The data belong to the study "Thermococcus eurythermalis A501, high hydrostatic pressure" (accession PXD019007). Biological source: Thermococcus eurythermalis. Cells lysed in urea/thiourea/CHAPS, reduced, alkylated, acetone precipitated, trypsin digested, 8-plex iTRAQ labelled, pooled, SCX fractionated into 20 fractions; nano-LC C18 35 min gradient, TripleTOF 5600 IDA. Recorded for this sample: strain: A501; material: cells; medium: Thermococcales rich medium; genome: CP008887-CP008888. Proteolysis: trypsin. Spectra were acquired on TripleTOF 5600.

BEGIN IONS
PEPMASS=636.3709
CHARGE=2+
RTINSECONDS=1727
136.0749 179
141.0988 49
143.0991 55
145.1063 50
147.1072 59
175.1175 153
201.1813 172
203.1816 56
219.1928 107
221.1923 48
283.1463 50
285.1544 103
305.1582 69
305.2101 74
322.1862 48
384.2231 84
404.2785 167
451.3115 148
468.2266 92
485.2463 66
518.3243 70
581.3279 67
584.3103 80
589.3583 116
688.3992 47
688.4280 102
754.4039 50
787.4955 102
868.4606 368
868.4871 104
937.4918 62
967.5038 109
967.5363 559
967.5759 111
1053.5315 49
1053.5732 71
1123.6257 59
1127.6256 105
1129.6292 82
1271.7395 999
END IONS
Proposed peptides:
1. (+304.21)-VNAVVYFR: 0.99
Molecular formula: C53[13C]7H94N15[15N]O14
Precursor error: -5.4 ppm
Share of listed intensity explained: 56%
Bonds covered: 7 of 7
Fragment annotation:
136.0749  imm(Y)
175.1175  y1
285.1544  int. NAV
305.1582  y2-NH3
305.2101  cleaved tag
322.1862  y2
384.2231  int. NAVV
404.2785  b1
468.2266  y3-NH3
485.2463  y3
518.3243  b2
584.3103  y4
589.3583  b3
688.4280  b4
787.4955  b5
868.4606  y7
1271.7395  prec